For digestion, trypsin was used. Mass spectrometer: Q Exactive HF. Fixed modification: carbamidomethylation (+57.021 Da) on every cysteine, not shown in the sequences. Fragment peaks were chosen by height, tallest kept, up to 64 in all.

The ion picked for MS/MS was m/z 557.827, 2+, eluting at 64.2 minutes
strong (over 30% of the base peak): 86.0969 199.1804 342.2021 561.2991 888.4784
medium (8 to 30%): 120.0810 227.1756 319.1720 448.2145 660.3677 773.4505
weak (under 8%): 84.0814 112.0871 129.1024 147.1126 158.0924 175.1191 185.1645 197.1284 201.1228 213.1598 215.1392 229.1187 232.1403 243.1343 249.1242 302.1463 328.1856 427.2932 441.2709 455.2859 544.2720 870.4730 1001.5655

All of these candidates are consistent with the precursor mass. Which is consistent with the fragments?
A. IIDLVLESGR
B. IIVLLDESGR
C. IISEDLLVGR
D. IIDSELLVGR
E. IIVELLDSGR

Choice A, IIDLVLESGR. Series b and y, matched ions: 12 for A, 7 for B, 5 for C, 7 for D and 8 for E.

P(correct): 99%
Ions assigned: 86.0969 -> Imm-L/I, 112.0871 -> Imm-R-NH3, 158.0924 -> y1-NH3, 175.1191 -> y1, 185.1645 -> int(LV-CO), 199.1804 -> a2, 201.1228 -> int(ID-CO), 213.1598 -> int(LV), 215.1392 -> int(LE-CO), 227.1756 -> b2, 229.1187 -> int(ID), 232.1403 -> y2, 243.1343 -> int(LE), 302.1463 -> y3-NH3, 319.1720 -> y3, 328.1856 -> int(DLV), 342.2021 -> b3, 427.2932 -> a4, 441.2709 -> int(IDLV), 448.2145 -> y4, 455.2859 -> b4, 544.2720 -> y5-NH3, 561.2991 -> y5, 660.3677 -> y6, 773.4505 -> y7, 870.4730 -> y8-H2O, 888.4784 -> y8, 1001.5655 -> y9